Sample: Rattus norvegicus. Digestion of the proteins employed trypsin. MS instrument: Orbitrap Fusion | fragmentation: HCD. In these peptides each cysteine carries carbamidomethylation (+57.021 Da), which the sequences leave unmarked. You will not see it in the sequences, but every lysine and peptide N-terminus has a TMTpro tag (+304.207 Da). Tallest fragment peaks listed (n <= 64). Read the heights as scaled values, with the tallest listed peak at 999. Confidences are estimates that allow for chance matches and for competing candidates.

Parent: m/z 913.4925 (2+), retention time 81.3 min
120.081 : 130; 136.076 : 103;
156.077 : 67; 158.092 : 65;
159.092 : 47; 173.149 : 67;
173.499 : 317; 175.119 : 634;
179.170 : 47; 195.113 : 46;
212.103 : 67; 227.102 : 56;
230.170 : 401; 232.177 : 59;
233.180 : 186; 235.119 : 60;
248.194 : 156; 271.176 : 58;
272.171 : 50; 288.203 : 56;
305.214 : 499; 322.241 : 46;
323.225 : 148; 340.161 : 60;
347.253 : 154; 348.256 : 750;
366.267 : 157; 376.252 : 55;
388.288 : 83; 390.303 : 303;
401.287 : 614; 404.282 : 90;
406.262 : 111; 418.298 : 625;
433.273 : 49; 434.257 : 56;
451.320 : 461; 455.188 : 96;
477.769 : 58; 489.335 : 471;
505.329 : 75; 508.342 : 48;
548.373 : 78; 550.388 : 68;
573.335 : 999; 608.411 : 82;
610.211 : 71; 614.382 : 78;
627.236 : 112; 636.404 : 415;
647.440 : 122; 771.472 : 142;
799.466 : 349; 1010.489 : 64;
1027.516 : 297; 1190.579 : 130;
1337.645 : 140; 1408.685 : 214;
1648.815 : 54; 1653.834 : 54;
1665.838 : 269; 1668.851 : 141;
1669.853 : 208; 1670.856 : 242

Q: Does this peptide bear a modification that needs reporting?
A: Nope.

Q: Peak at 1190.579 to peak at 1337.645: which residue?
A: Observed 147.066, residue mass 147.068, matched to phenylalanine (F).

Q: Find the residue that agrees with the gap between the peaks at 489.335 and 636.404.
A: They sit 147.069 apart, and that matches phenylalanine (F) (residue mass 147.068).

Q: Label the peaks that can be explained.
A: 175.119 = y1+; 288.203 = y2+; 401.287 = y3+; 573.335 = y5+; 1027.516 = y9+; 1190.579 = y10+; 1337.645 = y11+; 1408.685 = y12+; 418.298 = b1+; 489.335 = b2+; 636.404 = b3+; 799.466 = b4+; 158.092 = y1-NH3+; 271.176 = y2-NH3+; 1010.489 = y9-NH3+; 390.303 = a1+; 608.411 = a3+; 771.472 = a4+; 212.103 = internal PN; 340.161 = internal PNQ; 455.188 = internal PNQD; 627.236 = internal PNQDGD; 120.081 = imm. F; 136.076 = imm. Y; 305.214 = cleaved tag

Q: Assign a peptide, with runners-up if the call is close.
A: LAFYPNQDGDILR 0.99